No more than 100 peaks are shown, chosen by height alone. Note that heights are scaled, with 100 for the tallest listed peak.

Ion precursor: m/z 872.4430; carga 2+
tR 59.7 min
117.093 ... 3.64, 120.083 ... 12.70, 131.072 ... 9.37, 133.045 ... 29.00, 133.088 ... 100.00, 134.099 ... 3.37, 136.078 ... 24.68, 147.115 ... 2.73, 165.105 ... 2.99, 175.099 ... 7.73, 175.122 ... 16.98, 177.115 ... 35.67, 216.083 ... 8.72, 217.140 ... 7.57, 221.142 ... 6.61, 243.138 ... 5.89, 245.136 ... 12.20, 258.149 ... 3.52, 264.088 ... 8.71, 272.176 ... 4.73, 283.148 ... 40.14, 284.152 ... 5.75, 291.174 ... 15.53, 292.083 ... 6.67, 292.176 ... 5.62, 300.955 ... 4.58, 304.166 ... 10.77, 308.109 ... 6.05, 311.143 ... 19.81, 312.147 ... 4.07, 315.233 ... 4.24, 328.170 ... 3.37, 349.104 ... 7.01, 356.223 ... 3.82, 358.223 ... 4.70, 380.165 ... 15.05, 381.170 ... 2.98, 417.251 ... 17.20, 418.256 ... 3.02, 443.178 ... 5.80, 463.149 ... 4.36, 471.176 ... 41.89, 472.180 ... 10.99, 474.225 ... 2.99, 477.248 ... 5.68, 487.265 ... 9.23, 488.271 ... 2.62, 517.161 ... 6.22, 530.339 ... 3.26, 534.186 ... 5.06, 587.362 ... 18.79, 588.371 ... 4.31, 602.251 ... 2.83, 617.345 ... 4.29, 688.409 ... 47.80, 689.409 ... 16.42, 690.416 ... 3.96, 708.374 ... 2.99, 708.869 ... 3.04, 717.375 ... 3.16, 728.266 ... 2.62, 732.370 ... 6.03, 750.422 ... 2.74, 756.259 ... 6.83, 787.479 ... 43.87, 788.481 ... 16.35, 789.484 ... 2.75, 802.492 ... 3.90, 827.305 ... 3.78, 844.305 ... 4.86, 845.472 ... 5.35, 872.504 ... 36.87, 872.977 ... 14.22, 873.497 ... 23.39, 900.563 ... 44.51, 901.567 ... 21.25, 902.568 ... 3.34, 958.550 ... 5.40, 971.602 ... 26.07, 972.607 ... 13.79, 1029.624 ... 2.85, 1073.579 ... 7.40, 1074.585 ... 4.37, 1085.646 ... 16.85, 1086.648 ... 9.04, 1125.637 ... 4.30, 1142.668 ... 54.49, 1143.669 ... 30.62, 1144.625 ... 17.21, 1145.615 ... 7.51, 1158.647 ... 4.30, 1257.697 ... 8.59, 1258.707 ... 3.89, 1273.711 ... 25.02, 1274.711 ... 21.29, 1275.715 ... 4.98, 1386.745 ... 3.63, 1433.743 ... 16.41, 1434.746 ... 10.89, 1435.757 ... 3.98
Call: YFC[Carbamidomethyl]MGNALVTGIIER (0.99)
Modified residues: carbamidomethylation on C3 | Elemental formula: C77H122N20O22S2 | Calculated mass: 1742.8484 Da | Precursor mass error: +13.2 ppm | Explained intensity: 62% | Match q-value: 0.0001 | Neutral mass: 1742.871 Da | Residues the ladder does not order: Y1-F2
Fragment ions:
120.08	imm. F
133.05	imm. C(cam)
136.08	imm. Y
175.12	y1
243.14	internal-IE
258.15	internal-VTG
264.09	internal-C[Carbamidomethyl]M-CO
283.15	a2
284.15	a2 13C
292.08	internal-C[Carbamidomethyl]M
304.17	y2
308.11	internal-FC[Carbamidomethyl]
311.14	b2
312.15	b2 13C
349.10	internal-C[Carbamidomethyl]MG
356.22	internal-IIE
417.25	y3
418.26	y3 13C
443.18	a3
463.15	internal-C[Carbamidomethyl]MGN
471.18	b3
472.18	b3 13C
530.34	y4
587.36	y5
588.37	y5 13C
688.41	y6
689.41	y6 13C
690.42	y6 13C2
708.37	y13-H2O 2+
708.87	y13-NH3 2+
717.38	y13 2+
756.26	b6-NH3
787.48	y7
788.48	y7 13C
789.48	y7 13C2
900.56	y8
901.57	y8 13C
902.57	y8 13C2
971.60	y9
972.61	y9 13C
1085.65	y10
1086.65	y10 13C
1125.64	y11-NH3
1142.67	y11
1143.67	y11 13C
1273.71	y12
1274.71	y12 13C
1275.72	y12 13C2
1433.74	y13
1434.75	y13 13C
1435.76	y13 13C2
Another precursor seems to contribute: MLLEIADLIDANKER, charge 2, m/z 872.48; its peaks: b2 245.14, b3 358.22, b4 487.27, y5 617.35, y6 732.37, y8 958.55, y9 1073.58, y11 1257.70, y12 1386.75

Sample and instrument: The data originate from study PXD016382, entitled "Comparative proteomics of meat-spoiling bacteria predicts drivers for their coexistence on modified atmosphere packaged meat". Cells lysed in 8 M urea by bead beating, reduced (DTT), alkylated (chloroacetamide), trypsin digested, desalted; nanoLC C18 50 min gradient on Q Exactive HF-X, DDA, HCD, positive mode, label-free quantification. Experimental condition: material: bacterial cells; medium: meat simulation medium; time: exponential growth phase. Digestion protease: trypsin. Spectra were acquired by HCD fragmentation; the instrument was Q Exactive HF-X.